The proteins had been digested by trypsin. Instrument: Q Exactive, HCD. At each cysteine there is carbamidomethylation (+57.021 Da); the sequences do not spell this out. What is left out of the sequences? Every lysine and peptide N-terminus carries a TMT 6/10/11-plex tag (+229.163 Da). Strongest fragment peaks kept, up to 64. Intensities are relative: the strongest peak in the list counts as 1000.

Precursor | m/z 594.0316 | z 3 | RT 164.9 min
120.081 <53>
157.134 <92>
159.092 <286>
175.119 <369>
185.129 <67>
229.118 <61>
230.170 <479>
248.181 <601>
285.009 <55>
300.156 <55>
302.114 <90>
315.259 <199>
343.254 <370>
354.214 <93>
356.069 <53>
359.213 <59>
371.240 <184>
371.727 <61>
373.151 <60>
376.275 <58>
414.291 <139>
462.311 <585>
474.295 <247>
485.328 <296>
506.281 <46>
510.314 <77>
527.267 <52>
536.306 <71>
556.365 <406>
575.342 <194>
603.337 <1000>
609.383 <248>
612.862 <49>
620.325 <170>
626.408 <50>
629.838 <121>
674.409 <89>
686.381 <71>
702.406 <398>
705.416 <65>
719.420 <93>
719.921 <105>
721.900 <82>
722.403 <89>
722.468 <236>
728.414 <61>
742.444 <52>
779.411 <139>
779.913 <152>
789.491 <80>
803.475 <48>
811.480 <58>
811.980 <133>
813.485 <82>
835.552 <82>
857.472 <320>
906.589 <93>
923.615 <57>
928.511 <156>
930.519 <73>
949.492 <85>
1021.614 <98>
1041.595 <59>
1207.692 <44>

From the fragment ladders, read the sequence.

Taking the precursor at m/z 594.0316 with its charge of 3+, we get a neutral mass of 1779.073 Da.

y ions, from the C-terminus, starting at water plus a proton (19.018):
y1 175.119: +156.101 = R
y3 371.240: +196.121 = possibly P + V
y5 626.408: +255.168 = possibly R + V
y ion 923.615: +297.207 = a gap of unknown composition
Spacing between the final y ion and MH+: 856.47 = a gap of unknown composition

b series, N-terminal residue first, counted from a proton (1.007):
b1 343.254: +342.247 = L/I with the terminal +229.16
b2 414.291: +71.037 = A
b3 485.328: +71.037 = A
b4 556.365: +71.037 = A
b5 742.444: +186.079 = W
b6 857.472: +115.028 = D
b7 928.511: +71.039 = A
b8 1041.595: +113.084 = L/I

Joining the ladders at b 1041.595 and y 626.408: 113.08 = L/I

So far the sequence reads LAAAWDALL[255.168 Da][196.121 Da]R, with masses in place of the unread parts. L is written for L/I.

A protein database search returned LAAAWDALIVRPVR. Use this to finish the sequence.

255.168 = VR (calculated 255.170)
196.121 = PV (calculated 196.121)
The peptide's calculated mass is 1779.072 Da.

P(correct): 99%
Fragment annotation: y1 = 175.119 | y3 = 371.240 | y5 = 626.408 | y8 = 923.615 | y8++ = 462.311 | y10++ = 612.862 | y13++ = 719.420 | b1 = 343.254 | b2 = 414.291 | b3 = 485.328 | b4 = 556.365 | b5 = 742.444 | b6 = 857.472 | b7 = 928.511 | b8 = 1041.595 | y3-NH3 = 354.214 | y4-NH3 = 510.314 | y5-NH3 = 609.383 | y6-NH3 = 722.468 | y7-NH3 = 835.552 | y8-NH3 = 906.589 | y9-NH3 = 1021.614 | y10-NH3 = 1207.692 | a1 = 315.259 | internal AL-CO = 157.134 | internal AL = 185.129 | internal DAL = 300.156 | internal WD = 302.114 | internal AWD = 373.151 | imm. W = 159.092 | tag ion = 230.170 | y13++ 13C = 719.921